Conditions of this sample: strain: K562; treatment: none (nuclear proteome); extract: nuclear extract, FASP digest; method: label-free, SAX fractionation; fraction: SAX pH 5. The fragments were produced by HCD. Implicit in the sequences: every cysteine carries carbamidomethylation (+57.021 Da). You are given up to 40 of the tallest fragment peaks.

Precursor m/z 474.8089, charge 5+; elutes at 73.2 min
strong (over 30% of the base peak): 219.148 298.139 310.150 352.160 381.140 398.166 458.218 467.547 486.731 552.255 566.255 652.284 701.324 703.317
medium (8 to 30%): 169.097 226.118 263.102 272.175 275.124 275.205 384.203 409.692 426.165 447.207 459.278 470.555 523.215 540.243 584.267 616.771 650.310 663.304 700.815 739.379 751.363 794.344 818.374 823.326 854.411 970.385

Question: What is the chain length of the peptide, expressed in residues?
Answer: 21 residues in total.

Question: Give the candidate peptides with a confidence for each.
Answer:
1) FDYPQGDFPAEMGPPHHHPGH (99%)

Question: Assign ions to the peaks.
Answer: 310.150 -> y3, 398.166 -> a3, 703.317 -> y19+++, 486.731 -> y9++, 552.255 -> y10++, 467.547 -> y13+++, 652.284 -> y12++, 458.218 -> y8++, 298.139 -> int PAE, 409.692 -> y7++, 584.267 -> y5, 700.815 -> y13++, 426.165 -> b3, 169.097 -> int PA, 263.102 -> b2, 616.771 -> y11++, 663.304 -> int PHHHPG, 970.385 -> b8, 818.374 -> y7, 275.124 -> int HH, 823.326 -> b7, 523.215 -> b4, 447.207 -> y4, 226.118 -> int PQ

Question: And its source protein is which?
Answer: Calcium homeostasis endoplasmic reticulum protein (CHERP, Q8IWX8), residues 571 to 591.

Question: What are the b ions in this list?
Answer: b2, b3, b4, b7 and b8.

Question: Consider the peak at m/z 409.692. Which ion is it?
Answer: The signal at m/z 409.692 is annotated y7++: the last 7 residues (PHHHPGH), charge 2+.

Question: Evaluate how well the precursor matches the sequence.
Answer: Against the calculated m/z of 474.8087, the error is +0.4 ppm.